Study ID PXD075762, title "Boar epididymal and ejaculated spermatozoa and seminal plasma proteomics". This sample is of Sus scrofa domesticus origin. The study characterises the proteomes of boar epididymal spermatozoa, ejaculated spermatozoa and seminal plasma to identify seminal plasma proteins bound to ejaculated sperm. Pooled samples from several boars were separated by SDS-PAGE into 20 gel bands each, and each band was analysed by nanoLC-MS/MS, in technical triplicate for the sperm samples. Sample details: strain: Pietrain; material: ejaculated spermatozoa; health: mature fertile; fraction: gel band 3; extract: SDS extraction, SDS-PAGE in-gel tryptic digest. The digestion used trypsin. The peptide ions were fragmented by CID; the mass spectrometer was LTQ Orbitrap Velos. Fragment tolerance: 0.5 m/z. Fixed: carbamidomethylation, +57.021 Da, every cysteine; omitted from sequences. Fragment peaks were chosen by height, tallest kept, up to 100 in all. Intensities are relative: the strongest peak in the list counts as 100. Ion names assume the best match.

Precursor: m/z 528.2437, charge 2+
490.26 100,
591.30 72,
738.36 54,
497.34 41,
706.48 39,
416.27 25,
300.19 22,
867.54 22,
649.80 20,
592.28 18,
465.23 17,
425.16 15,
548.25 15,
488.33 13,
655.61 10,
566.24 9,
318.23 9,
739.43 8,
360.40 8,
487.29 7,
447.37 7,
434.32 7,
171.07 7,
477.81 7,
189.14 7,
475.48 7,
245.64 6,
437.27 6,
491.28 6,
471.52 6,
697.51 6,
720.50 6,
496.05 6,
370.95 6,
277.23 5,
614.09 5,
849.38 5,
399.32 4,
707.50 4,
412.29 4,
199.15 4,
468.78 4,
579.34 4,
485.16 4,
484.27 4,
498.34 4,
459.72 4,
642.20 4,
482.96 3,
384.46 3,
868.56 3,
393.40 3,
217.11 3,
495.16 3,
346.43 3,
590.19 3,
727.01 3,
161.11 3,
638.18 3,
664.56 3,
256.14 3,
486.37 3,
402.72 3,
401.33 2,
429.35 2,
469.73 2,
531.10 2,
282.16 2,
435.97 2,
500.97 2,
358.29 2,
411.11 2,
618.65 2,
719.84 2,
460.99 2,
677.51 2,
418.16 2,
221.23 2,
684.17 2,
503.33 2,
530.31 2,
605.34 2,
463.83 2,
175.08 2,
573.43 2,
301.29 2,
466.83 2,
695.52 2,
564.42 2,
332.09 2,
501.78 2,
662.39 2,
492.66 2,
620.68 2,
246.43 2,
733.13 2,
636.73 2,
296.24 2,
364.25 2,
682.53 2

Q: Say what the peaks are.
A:
mz,ion
175.08,y1
490.26,y4
591.30,y5
738.36,y6
867.54,y7
189.14,b2
318.23,b3
465.23,b4
566.24,b5
849.38,y7-H2O
171.07,b2-H2O
300.19,b3-H2O
548.25,b5-H2O
161.11,a2
491.28,y4 iso1
592.28,y5 iso1
739.43,y6 iso1
868.56,y7 iso1

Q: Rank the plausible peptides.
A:
1) TSEFTPM[Oxidation]AR (prob. 99%)

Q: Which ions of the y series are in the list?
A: y1, y4, y5, y6 and y7.

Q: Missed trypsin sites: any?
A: It has none.